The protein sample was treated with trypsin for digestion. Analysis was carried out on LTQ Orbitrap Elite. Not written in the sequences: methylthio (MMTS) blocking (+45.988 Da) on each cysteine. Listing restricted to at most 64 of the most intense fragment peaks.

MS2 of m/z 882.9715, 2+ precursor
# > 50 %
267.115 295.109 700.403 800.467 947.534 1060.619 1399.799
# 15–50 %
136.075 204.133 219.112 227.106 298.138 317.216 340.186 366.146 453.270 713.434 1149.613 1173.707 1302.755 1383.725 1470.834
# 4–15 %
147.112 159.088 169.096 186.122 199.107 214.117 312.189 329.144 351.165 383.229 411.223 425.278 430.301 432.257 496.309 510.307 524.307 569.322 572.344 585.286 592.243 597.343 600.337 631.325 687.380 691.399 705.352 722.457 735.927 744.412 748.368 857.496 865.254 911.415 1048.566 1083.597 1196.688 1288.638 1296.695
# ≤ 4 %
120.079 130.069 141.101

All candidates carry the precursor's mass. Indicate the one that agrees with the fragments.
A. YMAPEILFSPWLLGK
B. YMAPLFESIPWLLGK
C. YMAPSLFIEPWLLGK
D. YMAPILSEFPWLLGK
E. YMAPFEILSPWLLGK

Candidate A: YMAPEILFSPWLLGK.

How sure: firm, 99%
Interpreted peaks: 120.08 (F immonium), 136.08 (Y immonium), 141.10 (int(AP-CO)), 147.11 (y1), 169.10 (int(AP)), 186.12 (y2-H2O), 204.13 (y2), 267.12 (a2), 295.11 (b2), 298.14 (int(APE)), 317.22 (y3), 340.19 (int(PEI)), 366.15 (b3), 411.22 (int(APEI)), 430.30 (y4), 453.27 (int(PEIL)), 510.31 (int(PWLL)), 592.24 (b5), 600.34 (int(PEILF)), 691.40 (y12-H2O++), 700.40 (y12++), 713.43 (y6), 735.93 (y13++), 800.47 (y7), 947.53 (y8), 1060.62 (y9), 1173.71 (y10), 1302.76 (y11), 1399.80 (y12), 1470.83 (y13)